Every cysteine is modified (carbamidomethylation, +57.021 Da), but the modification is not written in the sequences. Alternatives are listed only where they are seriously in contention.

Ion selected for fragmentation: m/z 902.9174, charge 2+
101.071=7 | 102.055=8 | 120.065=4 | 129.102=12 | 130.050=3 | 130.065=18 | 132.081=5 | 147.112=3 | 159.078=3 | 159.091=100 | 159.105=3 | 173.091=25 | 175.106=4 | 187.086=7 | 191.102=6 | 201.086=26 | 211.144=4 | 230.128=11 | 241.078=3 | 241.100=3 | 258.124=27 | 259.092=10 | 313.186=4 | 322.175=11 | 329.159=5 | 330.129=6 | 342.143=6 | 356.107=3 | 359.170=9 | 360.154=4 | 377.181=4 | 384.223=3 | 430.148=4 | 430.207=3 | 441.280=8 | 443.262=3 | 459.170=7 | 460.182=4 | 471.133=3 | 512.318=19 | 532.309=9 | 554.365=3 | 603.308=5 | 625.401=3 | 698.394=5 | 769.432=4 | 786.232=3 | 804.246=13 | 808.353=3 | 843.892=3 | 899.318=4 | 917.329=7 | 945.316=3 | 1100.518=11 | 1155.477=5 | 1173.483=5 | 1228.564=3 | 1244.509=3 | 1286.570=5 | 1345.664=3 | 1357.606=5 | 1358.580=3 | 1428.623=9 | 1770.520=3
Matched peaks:
y1 120.065
y2 191.102
y3 377.181
b2 201.086
b3 330.129
b4 459.170
b7 804.246
b8 917.329
b10 1173.483
b11 1286.570
b12 1357.606
y1-H2O 102.055
y3-H2O 359.170
y4-H2O 430.207
b7-H2O 786.232
b8-H2O 899.318
b10-H2O 1155.477
a2 173.091
internal AW-CO 230.128
internal AW 258.124
internal EE 259.092
internal QLA 313.186
internal AAW 329.159
internal QLAA 384.223
internal KQLA 441.280
imm(Q) 101.071
imm(W) 159.091
Top hit: AEEEDDDIKQLAAWAT (confidence 0.99)
Mods: none | Elemental formula: C77H117N19O31 | Monoisotopic mass: 1803.8163 Da | Mass error: +2.2 ppm | Intensity explained: 62% | Protein match: Charged multivesicular body protein 4c (CHMP4C, Q96CF2) | Location: 218-233 | Organism: Homo sapiens | Order taken from the database: A1-E2, K9-Q10

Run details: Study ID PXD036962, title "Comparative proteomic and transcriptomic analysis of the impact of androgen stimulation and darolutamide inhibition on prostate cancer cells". Taxonomy: Homo sapiens. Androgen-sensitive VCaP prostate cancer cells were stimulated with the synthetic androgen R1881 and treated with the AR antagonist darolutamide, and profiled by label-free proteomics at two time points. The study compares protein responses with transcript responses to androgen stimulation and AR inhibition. Cleaved with trypsin. Mass spectrometer Q Exactive Plus, fragmentation HCD.